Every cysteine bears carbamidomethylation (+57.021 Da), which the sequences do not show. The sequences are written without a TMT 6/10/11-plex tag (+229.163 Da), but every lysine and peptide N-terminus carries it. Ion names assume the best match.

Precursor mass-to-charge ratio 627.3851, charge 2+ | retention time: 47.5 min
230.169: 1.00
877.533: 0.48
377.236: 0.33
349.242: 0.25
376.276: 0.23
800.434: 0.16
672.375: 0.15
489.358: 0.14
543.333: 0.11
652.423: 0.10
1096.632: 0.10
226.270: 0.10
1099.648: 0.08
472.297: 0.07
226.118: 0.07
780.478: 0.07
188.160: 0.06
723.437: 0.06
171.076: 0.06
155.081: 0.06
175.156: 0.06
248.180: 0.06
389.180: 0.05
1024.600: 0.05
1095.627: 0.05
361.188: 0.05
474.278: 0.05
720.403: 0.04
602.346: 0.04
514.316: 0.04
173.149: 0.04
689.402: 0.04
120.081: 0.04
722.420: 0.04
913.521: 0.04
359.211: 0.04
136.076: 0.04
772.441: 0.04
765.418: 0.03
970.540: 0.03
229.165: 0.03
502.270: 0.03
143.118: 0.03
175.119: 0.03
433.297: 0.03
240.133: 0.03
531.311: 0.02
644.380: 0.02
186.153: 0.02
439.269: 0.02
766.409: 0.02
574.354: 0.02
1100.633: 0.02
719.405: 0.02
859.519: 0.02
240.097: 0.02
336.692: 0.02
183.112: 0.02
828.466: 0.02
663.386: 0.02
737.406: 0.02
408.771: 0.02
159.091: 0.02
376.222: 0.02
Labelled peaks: 376.276 y1; 489.358 y2; 652.423 y3; 780.478 y5; 877.533 y6; 439.269 y6(2+); 377.236 b1; 531.311 b3; 602.346 b4; 765.418 b5; 349.242 a1; 574.354 a4; 226.118 int PGA; 389.180 int PGAY; 120.081 F immonium; 136.076 Y immonium; 230.169 tag ion
Potential peptides:
1) FPGAYLK - 99%
PTMs: only the fixed ones | Calculated monoisotopic mass: 1252.7585 Da | Error: -2.3 ppm | Cleavages seen: 6 of 6 | Source protein: Isoleucine--tRNA ligase, cytoplasmic (IARS1, P41252) | Position in protein: 279-285 | Protein's organism: Homo sapiens | Measured neutral mass: 1252.756 Da | Residues the ladder does not order: none

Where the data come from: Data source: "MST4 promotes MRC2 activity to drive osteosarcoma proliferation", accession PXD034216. Species of origin: Homo sapiens. The sample: strain: SaOS-2; material: osteosarcoma cells; tmt mix: MST4 overexpression and empty vector control, three replicates each. Protease: trypsin. Which instrument and fragmentation? Orbitrap Fusion and HCD.